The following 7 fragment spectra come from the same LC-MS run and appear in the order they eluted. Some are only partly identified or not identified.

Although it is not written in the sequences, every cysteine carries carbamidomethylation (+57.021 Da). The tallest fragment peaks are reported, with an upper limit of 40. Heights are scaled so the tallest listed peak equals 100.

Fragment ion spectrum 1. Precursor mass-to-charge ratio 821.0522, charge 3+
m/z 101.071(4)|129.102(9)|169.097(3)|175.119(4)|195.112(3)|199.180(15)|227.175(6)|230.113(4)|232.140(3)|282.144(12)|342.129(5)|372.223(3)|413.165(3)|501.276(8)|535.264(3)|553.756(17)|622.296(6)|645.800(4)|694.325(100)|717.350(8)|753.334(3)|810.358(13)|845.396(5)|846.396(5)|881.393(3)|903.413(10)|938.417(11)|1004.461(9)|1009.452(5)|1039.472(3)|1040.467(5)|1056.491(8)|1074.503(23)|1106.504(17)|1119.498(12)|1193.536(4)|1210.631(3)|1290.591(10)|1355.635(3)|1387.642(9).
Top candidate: GSKVSEEQTQPPSPAGAGMSTAMGR
Match confidence: confident
Monoisotopic mass: 2460.1373 Da | Measured neutral mass: 2460.135 Da
Peak assignments: immonium Q 101.071, internal-PA 169.097, y1 175.119, internal-PP 195.112, internal-QT 230.113, y2 232.140, internal-PPS 282.144, b4 372.223, y5 535.264, y12++ 553.756, y6 622.296, y14++ 645.800, y15++ 694.325, y7 753.334, y8 810.358, b8 845.396, b18-NH3++ 846.396, y9 881.393, y10 938.417, y11 1009.452, b10-H2O 1056.491, b10 1074.503, y12 1106.504, y13 1193.536, y14 1290.591, b13 1355.635, y15 1387.642

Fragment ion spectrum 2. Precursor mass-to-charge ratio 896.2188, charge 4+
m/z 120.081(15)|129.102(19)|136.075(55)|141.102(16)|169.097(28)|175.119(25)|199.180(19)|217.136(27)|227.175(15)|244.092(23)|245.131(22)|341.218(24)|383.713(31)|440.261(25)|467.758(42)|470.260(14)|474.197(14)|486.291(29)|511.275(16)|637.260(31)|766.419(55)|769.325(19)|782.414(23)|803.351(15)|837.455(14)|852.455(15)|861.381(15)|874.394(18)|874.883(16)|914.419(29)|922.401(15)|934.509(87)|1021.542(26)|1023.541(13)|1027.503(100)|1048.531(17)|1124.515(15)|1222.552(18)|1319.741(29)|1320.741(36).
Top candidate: KGNAIDEADIPPPVAIGKGPASTPTYSPAPTQPAPR
Match confidence: tentative
Measured neutral mass: 3580.846 Da
Peak assignments: immonium Y 136.075, b2-NH3 169.097, y1 175.119, internal-VAIG 341.218, y7++ 383.713, y4 440.261, y9++ 467.758, y10++ 511.275, y7 766.419, y8 837.455, y26+++ 852.455, b9 914.419, y9 934.509, y10 1021.542, b10 1027.503

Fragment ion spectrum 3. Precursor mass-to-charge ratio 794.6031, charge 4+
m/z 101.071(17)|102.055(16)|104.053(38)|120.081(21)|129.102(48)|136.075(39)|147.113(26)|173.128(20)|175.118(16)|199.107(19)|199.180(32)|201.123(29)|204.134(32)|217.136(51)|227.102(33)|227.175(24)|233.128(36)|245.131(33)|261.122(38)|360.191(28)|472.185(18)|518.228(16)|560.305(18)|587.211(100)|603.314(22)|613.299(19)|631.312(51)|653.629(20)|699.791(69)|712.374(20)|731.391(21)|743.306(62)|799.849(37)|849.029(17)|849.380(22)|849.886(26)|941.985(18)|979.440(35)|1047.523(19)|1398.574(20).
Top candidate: MLESGLPEMNDPYVLSPEDDDDHQKDGK isolated at M+1
Match confidence: fairly confident
Monoisotopic mass: 3173.3805 Da | Measured neutral mass: 3174.383 Da (M+1 peak)
Peak assignments: immonium Q 101.071, immonium E 102.055, immonium M 104.053, y1-H2O 129.102, immonium Y 136.075, y1 147.113, internal-LS-CO 173.128, internal-PE-CO 199.107, internal-LS 201.123, y2 204.134, a2 217.136, internal-PE 227.102, internal-PY-CO 233.128, b2 245.131, internal-PY 261.122, internal-PYV 360.191, internal-PEMN 472.185, b5 518.228, internal-PYVLS 560.305, internal-PEMND 587.211, a6 603.314, b6-H2O 613.299, b6 631.312, y12++ 699.791, y6 712.374, y13++ 743.306, y14++ 799.849, y15++ 849.380, y15++ isotope 849.886, y17++ 979.440, y12 1398.574

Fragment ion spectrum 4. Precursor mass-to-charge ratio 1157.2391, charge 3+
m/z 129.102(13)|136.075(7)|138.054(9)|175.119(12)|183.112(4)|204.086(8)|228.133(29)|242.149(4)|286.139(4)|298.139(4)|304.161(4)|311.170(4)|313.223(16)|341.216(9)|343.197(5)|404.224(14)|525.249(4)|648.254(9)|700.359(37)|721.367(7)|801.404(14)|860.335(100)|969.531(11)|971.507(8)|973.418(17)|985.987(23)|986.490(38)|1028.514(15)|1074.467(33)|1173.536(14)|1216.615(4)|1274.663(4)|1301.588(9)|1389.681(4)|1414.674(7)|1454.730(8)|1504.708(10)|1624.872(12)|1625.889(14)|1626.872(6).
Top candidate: KINSSPNVN(deam)TTASGVEDLNIIQVTIPDDDNER
Match confidence: doubtful
Alternatives: KIN(deam)SSPNVNTTASGVEDLNIIQVTIPDDDNER, doubtful; KINSSPN(deam)VNTTASGVEDLNIIQVTIPDDDNER, doubtful; KINSSPNVNTTASGVEDLN(deam)IIQVTIPDDDNER, doubtful
Measured neutral mass: 3468.695 Da
Peak assignments for the first candidate: y1 175.119, internal-IN 228.133, internal-IQ 242.149, internal-GVE 286.139, y2 304.161, internal-PNV 311.170, internal-LNI 341.216, y5 648.254, y7 860.335, y8 973.418, b20++ 1028.514, y9 1074.467, y10 1173.536, y11 1301.588, y12 1414.674

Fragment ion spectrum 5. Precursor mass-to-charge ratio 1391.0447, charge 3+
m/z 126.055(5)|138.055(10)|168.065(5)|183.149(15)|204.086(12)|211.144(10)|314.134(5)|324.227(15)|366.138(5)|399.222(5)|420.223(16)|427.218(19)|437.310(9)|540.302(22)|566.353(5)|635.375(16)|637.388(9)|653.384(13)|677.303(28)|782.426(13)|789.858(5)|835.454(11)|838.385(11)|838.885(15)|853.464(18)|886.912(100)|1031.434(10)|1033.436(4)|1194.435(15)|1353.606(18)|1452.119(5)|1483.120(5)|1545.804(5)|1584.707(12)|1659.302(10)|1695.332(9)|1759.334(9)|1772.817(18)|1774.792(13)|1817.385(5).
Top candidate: DTPILLEAPTGLAEGSSLHTPLALPPPQPPQPSCSPCAPR isolated at M+1
Match confidence: fairly confident
Monoisotopic mass: 4169.0926 Da | Measured neutral mass: 4170.112 Da (M+1 peak)
Peak assignments: internal-PI-CO 183.149, internal-PI 211.144, b3 314.134, internal-PIL 324.227, a4 399.222, internal-PPPQ 420.223, b4 427.218, internal-PILL 437.310, b5 540.302, internal-PILLE 566.353, b6-H2O 635.375, internal-PILLEA 637.388, b6 653.384, y12++ 677.303, b7 782.426, y14++ 789.858, b8-H2O 835.454, y15++ 838.385, y15++ isotope 838.885, b8 853.464, y16++ 886.912, y9 1031.434, y12 1353.606, y16 1772.817

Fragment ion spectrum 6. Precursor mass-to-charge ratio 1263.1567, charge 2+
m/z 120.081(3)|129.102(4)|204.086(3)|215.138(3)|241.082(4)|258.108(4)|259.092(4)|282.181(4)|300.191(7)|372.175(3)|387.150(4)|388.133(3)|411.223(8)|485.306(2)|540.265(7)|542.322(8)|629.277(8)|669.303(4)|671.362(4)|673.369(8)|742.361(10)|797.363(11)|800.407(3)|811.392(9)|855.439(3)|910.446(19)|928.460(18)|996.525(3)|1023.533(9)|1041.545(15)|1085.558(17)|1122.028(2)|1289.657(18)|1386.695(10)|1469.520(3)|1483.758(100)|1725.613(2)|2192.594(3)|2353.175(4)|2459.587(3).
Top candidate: LSVLEEEQLPPGFPSIDMGPQLK isolated at M+1
Match confidence: fairly confident
Monoisotopic mass: 2523.2931 Da | Measured neutral mass: 2524.299 Da (M+1 peak)
Peak assignments: immonium F 120.081, y1-H2O 129.102, internal-EE-H2O 241.082, internal-EQ 258.108, internal-EE 259.092, b3-H2O 282.181, b3 300.191, internal-LEE 372.175, internal-EEQ 387.150, internal-EEE 388.133, y4 485.306, b5 542.322, b6 671.362, y6 673.369, b7 800.407, b8-H2O 910.446, b8 928.460, b9-H2O 1023.533, b9 1041.545, y10 1085.558, y12 1289.657, y13 1386.695, y14 1483.758

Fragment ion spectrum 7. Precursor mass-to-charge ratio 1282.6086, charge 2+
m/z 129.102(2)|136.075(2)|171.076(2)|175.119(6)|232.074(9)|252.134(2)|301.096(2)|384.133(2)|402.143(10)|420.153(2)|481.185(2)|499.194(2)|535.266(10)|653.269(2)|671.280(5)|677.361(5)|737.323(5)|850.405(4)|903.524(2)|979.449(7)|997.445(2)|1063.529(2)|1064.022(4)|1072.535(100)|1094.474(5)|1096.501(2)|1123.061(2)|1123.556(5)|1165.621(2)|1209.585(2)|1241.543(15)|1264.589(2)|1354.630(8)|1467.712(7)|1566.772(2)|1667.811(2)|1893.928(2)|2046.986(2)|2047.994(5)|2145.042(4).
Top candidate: ACSTPPGPQTVLIFDELSDSLCR isolated at M+1
Match confidence: fairly confident
Monoisotopic mass: 2562.2094 Da | Measured neutral mass: 2563.203 Da (M+1 peak)
Peak assignments: y1 175.119, b2 232.074, internal-PPG 252.134, b3-H2O 301.096, b4-H2O 402.143, b4 420.153, b5-H2O 499.194, y4 535.266, b7-H2O 653.269, b7 671.280, y6 737.323, y7 850.405, y8 979.449, b10 997.445, y19-H2O++ 1063.529, y19-NH3++ 1064.022, y19++ 1072.535, y9 1094.474, b11 1096.501, y20++ 1123.061, y20++ isotope 1123.556, b12 1209.585, y10 1241.543, y11 1354.630, y12 1467.712, y13 1566.772, y14 1667.811, y18 2046.986, y18 isotope 2047.994

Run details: Species of origin: Homo sapiens. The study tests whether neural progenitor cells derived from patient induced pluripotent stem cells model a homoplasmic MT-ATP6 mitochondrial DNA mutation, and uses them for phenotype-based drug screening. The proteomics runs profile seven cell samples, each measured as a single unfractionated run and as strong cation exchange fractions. Proteolysis: trypsin. Precursors were fragmented using HCD.